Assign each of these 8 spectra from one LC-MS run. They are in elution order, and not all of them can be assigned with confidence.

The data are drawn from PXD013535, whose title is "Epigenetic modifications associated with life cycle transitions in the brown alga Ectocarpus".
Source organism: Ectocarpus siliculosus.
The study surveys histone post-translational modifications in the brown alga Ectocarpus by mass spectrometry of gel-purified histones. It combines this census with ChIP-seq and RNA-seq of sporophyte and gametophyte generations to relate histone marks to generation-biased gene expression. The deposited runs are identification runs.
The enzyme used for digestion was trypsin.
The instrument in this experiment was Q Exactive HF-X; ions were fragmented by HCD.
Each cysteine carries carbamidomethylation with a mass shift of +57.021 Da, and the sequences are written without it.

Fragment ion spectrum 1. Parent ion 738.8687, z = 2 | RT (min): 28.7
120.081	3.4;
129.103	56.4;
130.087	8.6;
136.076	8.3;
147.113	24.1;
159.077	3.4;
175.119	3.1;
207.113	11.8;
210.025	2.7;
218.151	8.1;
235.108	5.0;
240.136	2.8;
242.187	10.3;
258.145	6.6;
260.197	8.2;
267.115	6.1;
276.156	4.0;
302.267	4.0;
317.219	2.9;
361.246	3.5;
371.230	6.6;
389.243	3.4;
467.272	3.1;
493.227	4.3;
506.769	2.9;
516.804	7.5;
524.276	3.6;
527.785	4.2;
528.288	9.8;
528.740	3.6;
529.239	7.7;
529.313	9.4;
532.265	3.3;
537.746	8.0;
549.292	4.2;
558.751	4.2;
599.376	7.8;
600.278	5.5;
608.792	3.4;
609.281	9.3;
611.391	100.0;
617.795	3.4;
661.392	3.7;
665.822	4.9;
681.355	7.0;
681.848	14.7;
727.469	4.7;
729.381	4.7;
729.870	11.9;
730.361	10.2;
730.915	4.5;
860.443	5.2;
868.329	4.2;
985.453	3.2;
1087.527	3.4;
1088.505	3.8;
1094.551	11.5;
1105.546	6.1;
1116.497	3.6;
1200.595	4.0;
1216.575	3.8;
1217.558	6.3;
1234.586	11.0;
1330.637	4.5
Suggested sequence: DAKDRPCAAMTLK
Reliability: 99%
Modifications: only the fixed ones; Neutral mass: 1475.723 Da; Residues whose order the peaks leave open: A2-D4, R5-A9
Fragment matches: 147.113 -> y(1), 260.197 -> y(2), 361.246 -> y(3), 524.276 -> y(9)++, 681.355 -> y(12)++, 985.453 -> b(9), 493.227 -> b(9)++, 1116.497 -> b(10), 558.751 -> b(10)++, 1217.558 -> b(11), 609.281 -> b(11)++, 1330.637 -> b(12), 665.822 -> b(12)++, 129.103 -> y(1)-H2O, 130.087 -> y(1)-NH3, 242.187 -> y(2)-H2O, 600.278 -> b(11)-H2O++, 159.077 -> a(2), 1088.505 -> a(10), 729.870 -> precursor-H2O++, 730.361 -> precursor-NH3++

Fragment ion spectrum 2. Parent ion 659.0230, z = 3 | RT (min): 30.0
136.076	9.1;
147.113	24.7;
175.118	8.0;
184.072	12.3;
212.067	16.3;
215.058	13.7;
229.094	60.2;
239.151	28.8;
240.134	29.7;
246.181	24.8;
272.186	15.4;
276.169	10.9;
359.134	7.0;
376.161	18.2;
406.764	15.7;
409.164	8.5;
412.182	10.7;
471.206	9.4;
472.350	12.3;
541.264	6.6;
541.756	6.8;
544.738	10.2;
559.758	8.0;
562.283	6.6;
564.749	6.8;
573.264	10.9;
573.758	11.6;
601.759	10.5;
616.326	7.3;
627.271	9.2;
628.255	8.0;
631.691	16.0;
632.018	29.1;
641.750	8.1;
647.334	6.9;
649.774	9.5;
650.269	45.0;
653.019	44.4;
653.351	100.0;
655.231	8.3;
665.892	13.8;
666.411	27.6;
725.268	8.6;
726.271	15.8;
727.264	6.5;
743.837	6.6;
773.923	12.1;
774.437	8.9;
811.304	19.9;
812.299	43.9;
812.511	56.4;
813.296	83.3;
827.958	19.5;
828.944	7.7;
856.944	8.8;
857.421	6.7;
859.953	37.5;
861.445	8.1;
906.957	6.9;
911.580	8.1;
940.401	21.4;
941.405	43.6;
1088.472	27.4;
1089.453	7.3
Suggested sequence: QKGDTDM(ox)GSKVPKDILVK
Reliability: 90%
Modifications: oxidation on M7; Neutral mass: 1974.047 Da; Residues whose order the peaks leave open: Q1-K2, G3-D4, T5-D6, M7-K10, P12-D14
Fragment matches: 147.113 -> y(1), 246.181 -> y(2), 472.350 -> y(4), 812.511 -> y(7), 406.764 -> y(7)++, 911.580 -> y(8), 665.892 -> y(12)++, 773.923 -> y(14)++, 859.953 -> y(16)++, 827.958 -> y(16)-CH4SO++, 239.151 -> b(2)-H2O, 240.134 -> b(2)-NH3, 412.182 -> b(4)-NH3, 627.271 -> b(6)-H2O, 628.255 -> b(6)-NH3, 573.264 -> b(11)-H2O++, 573.758 -> b(11)-NH3++, 743.837 -> b(14)-NH3++, 653.019 -> precursor-H2O+++, 653.351 -> precursor-NH3+++

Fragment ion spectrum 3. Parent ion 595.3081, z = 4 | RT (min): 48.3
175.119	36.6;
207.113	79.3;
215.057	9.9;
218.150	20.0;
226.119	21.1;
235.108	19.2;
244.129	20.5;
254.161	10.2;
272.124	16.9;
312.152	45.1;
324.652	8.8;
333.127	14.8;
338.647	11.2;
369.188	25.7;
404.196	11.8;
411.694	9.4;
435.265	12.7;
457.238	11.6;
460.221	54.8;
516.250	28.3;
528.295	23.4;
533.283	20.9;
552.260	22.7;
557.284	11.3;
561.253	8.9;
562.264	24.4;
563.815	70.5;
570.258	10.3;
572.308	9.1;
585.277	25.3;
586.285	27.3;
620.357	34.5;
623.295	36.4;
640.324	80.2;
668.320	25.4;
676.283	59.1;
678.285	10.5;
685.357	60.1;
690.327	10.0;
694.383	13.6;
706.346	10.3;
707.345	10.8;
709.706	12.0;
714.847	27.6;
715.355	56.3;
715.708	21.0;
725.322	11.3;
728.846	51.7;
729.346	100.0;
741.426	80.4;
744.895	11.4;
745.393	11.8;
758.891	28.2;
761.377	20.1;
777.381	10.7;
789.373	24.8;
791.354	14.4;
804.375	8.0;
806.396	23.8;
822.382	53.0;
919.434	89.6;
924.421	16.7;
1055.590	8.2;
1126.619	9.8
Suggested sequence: AYSLRDAM(ox)NTLAADKPQAAGVAK
Reliability: 90%
Modifications: oxidation on M8; Neutral mass: 2377.203 Da; Residues whose order the peaks leave open: A1-Y2, S3-D6, N9-T10, A13-D14, P16-V21, A22-K23
Fragment matches: 218.150 -> y(2), 741.426 -> y(8), 435.265 -> y(9)++, 1055.590 -> y(11), 528.295 -> y(11)++, 1126.619 -> y(12), 563.815 -> y(12)++, 620.357 -> y(13)++, 235.108 -> b(2), 706.346 -> b(6), 777.381 -> b(7), 924.421 -> b(8), 570.258 -> b(10)++, 561.253 -> b(10)-H2O++, 207.113 -> a(2)

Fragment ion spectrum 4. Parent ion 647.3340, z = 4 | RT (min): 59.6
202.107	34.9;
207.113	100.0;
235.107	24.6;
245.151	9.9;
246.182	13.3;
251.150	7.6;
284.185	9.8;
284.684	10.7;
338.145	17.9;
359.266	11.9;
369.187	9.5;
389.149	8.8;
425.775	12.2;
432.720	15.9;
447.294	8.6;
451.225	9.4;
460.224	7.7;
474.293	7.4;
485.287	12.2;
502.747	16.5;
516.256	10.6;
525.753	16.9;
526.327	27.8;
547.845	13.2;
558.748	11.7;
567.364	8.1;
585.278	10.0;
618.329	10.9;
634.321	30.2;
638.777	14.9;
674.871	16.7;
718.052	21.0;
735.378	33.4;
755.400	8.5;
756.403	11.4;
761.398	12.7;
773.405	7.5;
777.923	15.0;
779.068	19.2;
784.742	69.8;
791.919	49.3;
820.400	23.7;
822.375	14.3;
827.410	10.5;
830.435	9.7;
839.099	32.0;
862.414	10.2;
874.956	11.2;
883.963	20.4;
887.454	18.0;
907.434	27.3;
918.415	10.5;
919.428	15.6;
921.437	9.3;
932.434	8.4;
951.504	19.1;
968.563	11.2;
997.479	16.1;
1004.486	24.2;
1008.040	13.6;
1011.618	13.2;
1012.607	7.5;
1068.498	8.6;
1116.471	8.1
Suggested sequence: AYAEHLKNTGRVELPSWCDLVK
Reliability: 99%
Modifications: only the fixed ones; Neutral mass: 2585.307 Da; Residues whose order the peaks leave open: A3-E4, T9-E13, V21-K22
Fragment matches: 246.182 -> y(2), 359.266 -> y(3), 474.293 -> y(4), 634.321 -> y(5), 820.400 -> y(6), 907.434 -> y(7), 1004.486 -> y(8), 502.747 -> y(8)++, 830.435 -> y(14)++, 887.454 -> y(15)++, 951.504 -> y(16)++, 1008.040 -> y(17)++, 718.052 -> y(18)+++, 784.742 -> y(20)+++, 839.099 -> y(21)+++, 235.107 -> b(2), 735.378 -> b(13)++, 791.919 -> b(14)++, 883.963 -> b(16)++, 874.956 -> b(16)-H2O++, 207.113 -> a(2), 251.150 -> internal HL, 338.145 -> internal AEH, 389.149 -> internal CDL

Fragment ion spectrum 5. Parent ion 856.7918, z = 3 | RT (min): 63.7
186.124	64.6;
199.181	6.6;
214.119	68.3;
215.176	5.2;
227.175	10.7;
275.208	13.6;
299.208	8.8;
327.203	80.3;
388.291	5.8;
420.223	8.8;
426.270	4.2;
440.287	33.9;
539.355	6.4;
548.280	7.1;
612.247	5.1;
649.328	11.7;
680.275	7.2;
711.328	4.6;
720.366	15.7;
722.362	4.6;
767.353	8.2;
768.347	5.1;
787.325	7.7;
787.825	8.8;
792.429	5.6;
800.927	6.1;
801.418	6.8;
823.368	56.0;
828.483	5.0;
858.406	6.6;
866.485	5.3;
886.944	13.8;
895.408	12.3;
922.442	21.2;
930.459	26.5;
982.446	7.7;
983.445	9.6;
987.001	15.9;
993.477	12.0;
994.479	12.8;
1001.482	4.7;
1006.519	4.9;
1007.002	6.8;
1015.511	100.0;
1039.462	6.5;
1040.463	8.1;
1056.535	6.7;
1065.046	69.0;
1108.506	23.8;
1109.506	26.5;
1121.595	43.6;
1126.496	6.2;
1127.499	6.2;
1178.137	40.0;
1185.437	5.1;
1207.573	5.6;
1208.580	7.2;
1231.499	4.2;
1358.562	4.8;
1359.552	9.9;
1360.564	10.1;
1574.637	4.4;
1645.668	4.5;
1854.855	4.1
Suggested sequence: NVLLVGLSGDRGLCGAYNSYAIKK
Reliability: 90%
Modifications: only the fixed ones; Neutral mass: 2567.354 Da; Residues whose order the peaks leave open: N1-V2, L7-S8, G9-D10, R11-A21
Fragment matches: 275.208 -> y(2), 388.291 -> y(3), 800.927 -> y(14)++, 886.944 -> y(16)++, 987.001 -> y(18)++, 1015.511 -> y(19)++, 1065.046 -> y(20)++, 1121.595 -> y(21)++, 1178.137 -> y(22)++, 214.119 -> b(2), 327.203 -> b(3), 440.287 -> b(4), 539.355 -> b(5), 1007.002 -> y(19)-NH3++, 1056.535 -> y(20)-NH3++, 186.124 -> a(2), 299.208 -> a(3), 199.181 -> internal LL-CO, 227.175 -> internal LL

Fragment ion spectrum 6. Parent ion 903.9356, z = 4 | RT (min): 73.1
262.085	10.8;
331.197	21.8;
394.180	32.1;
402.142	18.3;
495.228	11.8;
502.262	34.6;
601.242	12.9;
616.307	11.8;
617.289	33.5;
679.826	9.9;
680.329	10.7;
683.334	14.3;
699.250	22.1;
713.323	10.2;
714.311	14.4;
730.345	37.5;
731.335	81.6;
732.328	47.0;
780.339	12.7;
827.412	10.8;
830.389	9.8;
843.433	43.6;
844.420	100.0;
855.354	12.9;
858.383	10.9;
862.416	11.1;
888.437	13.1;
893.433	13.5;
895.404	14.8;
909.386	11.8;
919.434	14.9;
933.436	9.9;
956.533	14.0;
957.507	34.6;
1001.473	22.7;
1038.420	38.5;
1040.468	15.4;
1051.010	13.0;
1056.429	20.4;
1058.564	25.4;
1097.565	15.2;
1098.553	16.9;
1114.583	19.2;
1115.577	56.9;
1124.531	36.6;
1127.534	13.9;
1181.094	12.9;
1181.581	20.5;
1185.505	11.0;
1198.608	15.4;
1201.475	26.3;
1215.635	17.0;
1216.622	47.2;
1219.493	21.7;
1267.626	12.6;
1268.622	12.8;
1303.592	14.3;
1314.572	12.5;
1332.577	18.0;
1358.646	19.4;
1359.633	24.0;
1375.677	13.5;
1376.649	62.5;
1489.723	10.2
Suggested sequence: HGGM(ox)NDAPLTNKIFVGGLDQEVNDADFRGYFAK
Reliability: 90%
Modifications: oxidation on M4; Neutral mass: 3611.713 Da; Residues whose order the peaks leave open: H1-A7, P8-L9, T10-K12, G16-D19, Q20-V22, N23-A25, D26-K33
Fragment matches: 502.262 -> y(8)++, 1303.592 -> y(11), 830.389 -> y(14)++, 1001.473 -> y(18)++, 1051.010 -> y(19)++, 1124.531 -> y(20)++, 1181.094 -> y(21)++, 699.250 -> b(7), 909.386 -> b(9), 683.334 -> b(13)++

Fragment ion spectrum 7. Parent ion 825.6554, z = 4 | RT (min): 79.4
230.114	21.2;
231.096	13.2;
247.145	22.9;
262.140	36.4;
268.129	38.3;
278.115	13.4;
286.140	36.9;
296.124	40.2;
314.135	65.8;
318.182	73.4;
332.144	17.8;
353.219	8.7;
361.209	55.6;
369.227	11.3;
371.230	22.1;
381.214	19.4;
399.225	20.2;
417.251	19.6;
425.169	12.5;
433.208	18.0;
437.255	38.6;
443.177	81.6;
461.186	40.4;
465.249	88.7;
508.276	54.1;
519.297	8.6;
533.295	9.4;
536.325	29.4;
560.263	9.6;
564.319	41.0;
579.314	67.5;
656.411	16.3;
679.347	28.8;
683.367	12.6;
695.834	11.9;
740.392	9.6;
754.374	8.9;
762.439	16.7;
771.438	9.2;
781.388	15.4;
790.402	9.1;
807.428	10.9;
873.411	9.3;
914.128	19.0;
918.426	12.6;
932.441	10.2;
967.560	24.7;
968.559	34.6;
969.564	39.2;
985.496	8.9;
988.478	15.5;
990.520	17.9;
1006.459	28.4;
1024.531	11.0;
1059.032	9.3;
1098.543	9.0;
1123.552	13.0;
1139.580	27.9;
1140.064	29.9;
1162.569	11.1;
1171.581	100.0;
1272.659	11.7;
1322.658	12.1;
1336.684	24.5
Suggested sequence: (ac)-STTEVPSTLPGNVSLADHDPAM(ox)FDLIEKEK
Reliability: 60%
Other possibilities: something else (40%)
Neutral mass: 3298.592 Da
Fragment matches: 533.295 -> y(4), 1336.684 -> y(11), 1171.581 -> y(21)++, 781.388 -> y(21)+++, 914.128 -> y(25)+++, 231.096 -> b(2), 332.144 -> b(3), 461.186 -> b(4), 560.263 -> b(5), 371.230 -> y(6)-H2O++, 1139.580 -> y(21)-CH4SO++, 1162.569 -> y(21)-H2O++, 314.135 -> b(3)-H2O, 443.177 -> b(4)-H2O, 268.129 -> internal PST-H2O, 286.140 -> internal PST, 399.225 -> internal PSTL

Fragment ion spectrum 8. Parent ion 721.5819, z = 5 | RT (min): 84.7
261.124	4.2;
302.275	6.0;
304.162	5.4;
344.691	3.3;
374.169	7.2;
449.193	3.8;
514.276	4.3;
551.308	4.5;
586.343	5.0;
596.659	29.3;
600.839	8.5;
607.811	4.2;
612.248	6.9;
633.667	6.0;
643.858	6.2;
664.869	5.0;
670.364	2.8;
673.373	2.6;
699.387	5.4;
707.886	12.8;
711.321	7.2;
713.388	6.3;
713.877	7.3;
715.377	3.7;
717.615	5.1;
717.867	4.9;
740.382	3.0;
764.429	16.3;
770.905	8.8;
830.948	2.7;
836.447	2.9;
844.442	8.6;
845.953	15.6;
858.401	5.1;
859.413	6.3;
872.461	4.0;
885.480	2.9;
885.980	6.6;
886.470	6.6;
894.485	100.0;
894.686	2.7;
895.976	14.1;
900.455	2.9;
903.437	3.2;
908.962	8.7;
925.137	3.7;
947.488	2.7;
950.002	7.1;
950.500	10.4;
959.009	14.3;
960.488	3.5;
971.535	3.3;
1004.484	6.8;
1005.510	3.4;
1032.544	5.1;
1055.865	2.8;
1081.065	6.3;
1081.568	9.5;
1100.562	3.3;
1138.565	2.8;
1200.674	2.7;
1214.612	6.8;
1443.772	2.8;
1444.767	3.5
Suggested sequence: KTPLPDHIQAVQDPFEPYLQDIIKEVREER
Reliability: 90%
Modifications: none; Neutral mass: 3602.873 Da; Residues whose order the peaks leave open: K1-A10, I22-E25, V26-E28, E29-R30
Fragment matches: 304.162 -> y(2), 344.691 -> y(5)++, 586.343 -> y(9)++, 643.858 -> y(10)++, 707.886 -> y(11)++, 764.429 -> y(12)++, 845.953 -> y(13)++, 894.485 -> y(14)++, 596.659 -> y(14)+++, 959.009 -> y(15)++, 1032.544 -> y(16)++, 1081.065 -> y(17)++, 1138.565 -> y(18)++, 551.308 -> b(10)++, 1200.674 -> b(11), 600.839 -> b(11)++, 664.869 -> b(12)++, 1443.772 -> b(13), 770.905 -> b(14)++, 514.276 -> b(14)+++, 844.442 -> b(15)++, 908.962 -> b(16)++, 670.364 -> y(5)-H2O, 885.980 -> y(14)-NH3++, 950.002 -> y(15)-H2O++, 950.500 -> y(15)-NH3++, 885.480 -> b(8)-NH3, 713.388 -> b(13)-H2O++, 713.877 -> b(13)-NH3++, 900.455 -> b(16)-NH3++, 261.124 -> internal PY, 374.169 -> internal PFE, 1081.568 -> y(17)++ 13C, 1444.767 -> b(13) 13C